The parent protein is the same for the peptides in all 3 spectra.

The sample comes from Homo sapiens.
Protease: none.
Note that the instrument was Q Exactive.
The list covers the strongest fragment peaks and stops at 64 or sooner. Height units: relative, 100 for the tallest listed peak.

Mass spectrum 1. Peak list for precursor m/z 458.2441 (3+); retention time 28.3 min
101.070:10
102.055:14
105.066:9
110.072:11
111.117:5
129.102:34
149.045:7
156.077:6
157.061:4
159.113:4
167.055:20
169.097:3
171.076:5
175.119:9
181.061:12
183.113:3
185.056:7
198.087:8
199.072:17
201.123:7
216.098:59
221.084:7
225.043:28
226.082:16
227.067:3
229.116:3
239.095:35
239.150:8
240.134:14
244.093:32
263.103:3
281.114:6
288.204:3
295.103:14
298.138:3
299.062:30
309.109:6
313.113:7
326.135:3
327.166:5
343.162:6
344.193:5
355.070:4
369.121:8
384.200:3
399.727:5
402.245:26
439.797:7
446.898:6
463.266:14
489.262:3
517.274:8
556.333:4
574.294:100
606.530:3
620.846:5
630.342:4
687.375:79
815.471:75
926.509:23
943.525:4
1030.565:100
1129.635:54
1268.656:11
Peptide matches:
1. NEVSQKIGDNLR (99%)
Fragment assignments: Q immonium (101.070), E immonium (102.055), y1 (175.119), internal-EV-CO (201.123), a2 (216.098), b2-H2O (226.082), b2-NH3 (227.067), internal-EV (229.116), b2 (244.093), y2 (288.204), b3-NH3 (326.135), b3 (343.162), y6++ (344.193), y7-NH3++ (399.727), y3 (402.245), y8-H2O++ (463.266), y4 (517.274), y5 (574.294), y6 (687.375), y7 (815.471), y8-NH3 (926.509), y8 (943.525), y9 (1030.565), y10 (1129.635)

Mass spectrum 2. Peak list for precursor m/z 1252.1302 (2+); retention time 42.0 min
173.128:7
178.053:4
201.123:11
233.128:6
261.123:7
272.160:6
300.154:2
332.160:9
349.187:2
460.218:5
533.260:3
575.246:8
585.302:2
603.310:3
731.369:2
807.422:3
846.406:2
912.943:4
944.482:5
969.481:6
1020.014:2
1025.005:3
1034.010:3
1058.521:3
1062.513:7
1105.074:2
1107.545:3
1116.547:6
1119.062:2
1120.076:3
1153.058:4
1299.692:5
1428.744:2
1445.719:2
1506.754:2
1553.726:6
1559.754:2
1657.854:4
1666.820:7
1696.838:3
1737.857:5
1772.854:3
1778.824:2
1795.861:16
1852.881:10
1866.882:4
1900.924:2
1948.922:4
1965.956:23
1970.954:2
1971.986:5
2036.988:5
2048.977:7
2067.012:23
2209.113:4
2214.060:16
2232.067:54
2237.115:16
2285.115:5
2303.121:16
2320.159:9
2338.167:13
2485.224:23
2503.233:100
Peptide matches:
1. SLAPYAQDTQEKLNHQLEGLTF (99%)
Fragment assignments: a2 (173.128), b2 (201.123), internal-PY-CO (233.128), internal-PY (261.123), b3 (272.160), internal-LEG (300.154), internal-APY (332.160), internal-PYAQ (460.218), internal-PYAQD (575.246), b6-H2O (585.302), b6 (603.310), b7 (731.369), y7 (807.422), b8 (846.406), b16++ (912.943), y8 (944.482), b17++ (969.481), b18-H2O++ (1025.005), b18++ (1034.010), y9 (1058.521), b19++ (1062.513), y19-H2O++ (1107.545), y19++ (1116.547), b20++ (1119.062), y11 (1299.692), y12 (1428.744), b13 (1445.719), b14 (1559.754), y14 (1657.854), b15 (1696.838), y15 (1772.854), y16 (1900.924), y17 (1971.986), b18-H2O (2048.977), b18 (2067.012), a20 (2209.113), y19-H2O (2214.060), y19 (2232.067), b20 (2237.115), y20-H2O (2285.115), y20 (2303.121), b21-H2O (2320.159), b21 (2338.167), precursor (2503.233)

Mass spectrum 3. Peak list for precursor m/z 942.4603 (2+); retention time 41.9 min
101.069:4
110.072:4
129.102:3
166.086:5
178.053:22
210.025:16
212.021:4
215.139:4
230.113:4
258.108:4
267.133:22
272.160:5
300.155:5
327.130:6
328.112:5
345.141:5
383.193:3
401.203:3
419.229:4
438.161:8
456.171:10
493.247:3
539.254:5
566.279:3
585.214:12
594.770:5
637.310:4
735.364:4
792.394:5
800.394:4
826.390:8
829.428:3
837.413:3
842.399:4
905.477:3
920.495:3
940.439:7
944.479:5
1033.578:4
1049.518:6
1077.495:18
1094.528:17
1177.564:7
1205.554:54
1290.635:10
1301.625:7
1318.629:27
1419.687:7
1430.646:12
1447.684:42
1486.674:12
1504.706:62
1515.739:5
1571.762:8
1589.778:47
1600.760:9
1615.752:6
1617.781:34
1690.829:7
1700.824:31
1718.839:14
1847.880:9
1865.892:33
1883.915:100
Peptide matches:
1. [Gln->pyro-Glu]-QDTQEKLNHQLEGLTF (99%)
Fragment assignments: Q immonium (101.069), H immonium (110.072), y1 (166.086), internal-LT (215.139), internal-TQ (230.113), internal-QE (258.108), y2 (267.133), internal-GLT (272.160), internal-LEG (300.155), internal-DTQ-H2O (327.130), b3 (328.112), internal-DTQ (345.141), internal-EGLT (401.203), y4-H2O (419.229), b4-H2O (438.161), b4 (456.171), internal-LNHQ (493.247), b9++ (539.254), y5 (566.279), b5 (585.214), b10-NH3++ (594.770), b14-H2O++ (800.394), b7 (826.390), y14++ (829.428), b8 (940.439), y8 (944.479), b9 (1077.495), a10 (1177.564), b10 (1205.554), a11 (1290.635), b11-NH3 (1301.625), b11 (1318.629), a12 (1419.687), b12-NH3 (1430.646), b12 (1447.684), b13-H2O (1486.674), b13 (1504.706), b14-NH3 (1600.760), b14 (1617.781), a15 (1690.829), b15-H2O (1700.824), b15 (1718.839), precursor (1883.915)

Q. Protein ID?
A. Apolipoprotein A-IV (APOA4, P06727).

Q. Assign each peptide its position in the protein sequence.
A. NEVSQKIGDNLR (118-129), SLAPYAQDTQEKLNHQLEGLTF (222-243), QDTQEKLNHQLEGLTF (228-243).

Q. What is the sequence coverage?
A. 34 of 396 amino acid residues (9%).